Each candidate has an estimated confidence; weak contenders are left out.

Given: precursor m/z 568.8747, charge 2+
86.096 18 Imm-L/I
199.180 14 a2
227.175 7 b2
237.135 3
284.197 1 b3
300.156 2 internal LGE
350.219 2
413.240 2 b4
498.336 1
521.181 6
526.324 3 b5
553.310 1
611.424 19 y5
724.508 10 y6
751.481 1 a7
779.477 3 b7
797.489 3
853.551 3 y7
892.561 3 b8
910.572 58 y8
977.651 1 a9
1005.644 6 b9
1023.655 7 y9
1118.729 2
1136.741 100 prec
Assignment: LLGELPRLLL
Certainty: confident
Also possible: none in contention
PTMs: none; Calculated mass: 1135.7329 Da; Precursor error: +1.7 ppm; Share of listed intensity explained: 94%; Protein match: Complement decay-accelerating factor (CD55, P08174); Taxon: Homo sapiens; Observed mass: 1135.735 Da; Order not shown by the fragments: P6-R7

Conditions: Sample: Homo sapiens. Sample details: run type: fraction series; strain: SK-N-MC expressing HLA-A*02:01; material: cells; health: Ewing sarcoma; treatment: untreated; extract: HLA class I peptides (bb7.2 immunoprecipitation); fraction: 10. No digest: the peptides were measured without adding a protease. Instrument: Orbitrap Fusion.